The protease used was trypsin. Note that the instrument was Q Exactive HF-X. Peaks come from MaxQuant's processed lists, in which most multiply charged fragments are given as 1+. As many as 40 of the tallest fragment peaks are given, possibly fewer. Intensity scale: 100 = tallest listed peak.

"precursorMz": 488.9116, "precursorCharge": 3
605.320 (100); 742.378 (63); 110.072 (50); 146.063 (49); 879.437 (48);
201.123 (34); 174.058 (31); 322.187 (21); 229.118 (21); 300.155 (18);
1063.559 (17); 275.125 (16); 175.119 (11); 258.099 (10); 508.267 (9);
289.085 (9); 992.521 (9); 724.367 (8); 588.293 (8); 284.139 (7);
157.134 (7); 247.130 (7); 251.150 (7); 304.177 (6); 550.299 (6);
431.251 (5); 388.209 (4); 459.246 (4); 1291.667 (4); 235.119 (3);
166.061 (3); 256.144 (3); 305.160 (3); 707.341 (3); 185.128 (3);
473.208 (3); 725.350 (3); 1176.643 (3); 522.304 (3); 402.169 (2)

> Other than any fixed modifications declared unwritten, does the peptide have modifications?
Reportable modification: yes; acetylation on the N-terminus.

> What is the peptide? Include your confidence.
[Acetyl]-MDIAIHHPWFR (confidence 99%)

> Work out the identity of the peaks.
imm H: 110.072
a1: 146.063
int(IA-CO): 157.134
b1: 174.058
y1: 175.119
int(IA): 185.128
int(DI-CO): 201.123
int(DI): 229.118
int(HP): 235.119
int(HH-CO): 247.130
int(IH): 251.150
int(PW-CO): 256.144
int(HH): 275.125
int(PW): 284.139
b2: 289.085
int(DIA): 300.155
y2-H2O: 304.177
y2-NH3: 305.160
y2: 322.187
int(IHH): 388.209
b3: 402.169
int(AIHH): 459.246
b4: 473.208
y3: 508.267
y4-NH3: 588.293
y4: 605.320
y5-NH3: 725.350
y5: 742.378
y6: 879.437
y7: 992.521
y8: 1063.559
y9: 1176.643
y10: 1291.667

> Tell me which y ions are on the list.
y1, y2, y3, y4, y5, y6, y7, y8, y9 and y10.

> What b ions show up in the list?
b1, b2, b3 and b4.

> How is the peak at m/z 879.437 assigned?
The peak at m/z 879.437 is y6: the last 6 residues (HHPWFR), charge 1+.

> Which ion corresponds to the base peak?
The annotation at m/z 605.320 is y4, which stands for the last 4 residues (PWFR), charge 1+.